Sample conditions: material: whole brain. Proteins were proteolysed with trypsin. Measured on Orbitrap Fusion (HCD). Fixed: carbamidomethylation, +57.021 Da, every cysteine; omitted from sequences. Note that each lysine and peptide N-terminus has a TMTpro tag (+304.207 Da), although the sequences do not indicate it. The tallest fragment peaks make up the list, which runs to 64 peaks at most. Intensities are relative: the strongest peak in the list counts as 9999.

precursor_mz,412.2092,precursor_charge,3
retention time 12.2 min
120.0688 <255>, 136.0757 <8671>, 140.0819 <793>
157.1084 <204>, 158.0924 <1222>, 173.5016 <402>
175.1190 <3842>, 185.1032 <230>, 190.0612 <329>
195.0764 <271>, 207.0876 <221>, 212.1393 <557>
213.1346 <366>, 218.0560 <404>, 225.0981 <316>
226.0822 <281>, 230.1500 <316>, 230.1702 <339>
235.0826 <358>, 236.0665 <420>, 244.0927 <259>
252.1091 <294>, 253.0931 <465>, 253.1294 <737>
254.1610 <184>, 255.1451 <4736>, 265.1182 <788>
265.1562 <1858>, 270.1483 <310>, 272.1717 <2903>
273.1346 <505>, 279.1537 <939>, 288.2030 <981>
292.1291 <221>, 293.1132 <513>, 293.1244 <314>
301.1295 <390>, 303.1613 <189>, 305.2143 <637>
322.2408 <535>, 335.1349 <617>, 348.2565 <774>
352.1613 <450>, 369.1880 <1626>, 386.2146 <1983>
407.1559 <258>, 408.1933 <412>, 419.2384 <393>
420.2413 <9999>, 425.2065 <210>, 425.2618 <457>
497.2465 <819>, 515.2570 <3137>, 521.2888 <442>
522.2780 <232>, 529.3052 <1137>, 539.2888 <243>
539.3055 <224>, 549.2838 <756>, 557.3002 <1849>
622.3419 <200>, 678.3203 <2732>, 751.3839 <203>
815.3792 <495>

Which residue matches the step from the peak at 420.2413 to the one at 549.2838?
That is a gap of 129.0425, so it matches glutamate (E) (residue mass 129.0426).

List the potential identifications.
DEM[+15.9949]NHLR - 99%

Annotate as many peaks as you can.
175.1190 y1, 288.2030 y2, 425.2618 y3, 213.1346 y3(2+), 539.3055 y4, 815.3792 y6, 408.1933 y6(2+), 420.2413 b1, 549.2838 b2, 157.1084 y1-H2O, 158.0924 y1-NH3, 522.2780 y4-NH3, 622.3419 y5-CH4SO, 751.3839 y6-CH4SO, 521.2888 a2, 305.2143 tag ion

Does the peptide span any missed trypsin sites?
None were missed.